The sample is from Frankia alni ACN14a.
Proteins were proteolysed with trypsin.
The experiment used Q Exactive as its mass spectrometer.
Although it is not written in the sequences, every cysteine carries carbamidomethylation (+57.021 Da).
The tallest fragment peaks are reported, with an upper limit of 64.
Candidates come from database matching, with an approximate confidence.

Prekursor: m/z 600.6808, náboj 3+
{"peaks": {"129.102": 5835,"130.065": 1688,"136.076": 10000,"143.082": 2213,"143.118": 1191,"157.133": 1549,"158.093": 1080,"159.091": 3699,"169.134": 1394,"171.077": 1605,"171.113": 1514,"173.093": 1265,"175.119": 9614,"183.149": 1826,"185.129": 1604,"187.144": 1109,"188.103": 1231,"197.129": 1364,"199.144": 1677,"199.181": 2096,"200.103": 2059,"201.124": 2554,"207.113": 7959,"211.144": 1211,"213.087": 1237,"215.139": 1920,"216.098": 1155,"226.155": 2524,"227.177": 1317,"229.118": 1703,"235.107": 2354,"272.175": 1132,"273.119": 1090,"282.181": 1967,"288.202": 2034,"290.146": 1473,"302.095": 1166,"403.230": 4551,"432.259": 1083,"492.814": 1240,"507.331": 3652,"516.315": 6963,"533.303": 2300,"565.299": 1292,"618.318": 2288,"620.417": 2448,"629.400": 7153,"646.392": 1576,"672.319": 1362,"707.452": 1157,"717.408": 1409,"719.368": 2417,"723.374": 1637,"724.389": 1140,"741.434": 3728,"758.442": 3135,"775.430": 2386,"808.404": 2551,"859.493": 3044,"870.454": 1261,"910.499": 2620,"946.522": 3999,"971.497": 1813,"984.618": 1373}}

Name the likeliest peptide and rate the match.
AYPKPLAISTEILLDR 99%

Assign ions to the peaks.
175.119 → y1
290.146 → y2
403.230 → y3
516.315 → y4
629.400 → y5
758.442 → y6
859.493 → y7
946.522 → y8
235.107 → b2
741.434 → b7
158.093 → y1-NH3
273.119 → y2-NH3
207.113 → a2
157.133 → LA-CO internal
183.149 → PL-CO internal
185.129 → LA internal
199.181 → IL-CO internal
201.124 → IS internal
211.144 → PL internal
226.155 → PK internal
227.177 → IL internal
229.118 → LD internal
282.181 → PLA internal
507.331 → PKPLA internal
620.417 → PKPLAI internal
136.076 → imm(Y)

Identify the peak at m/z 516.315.
For m/z 516.315, the assignment is y4: the last 4 residues (LLDR), charge 1+.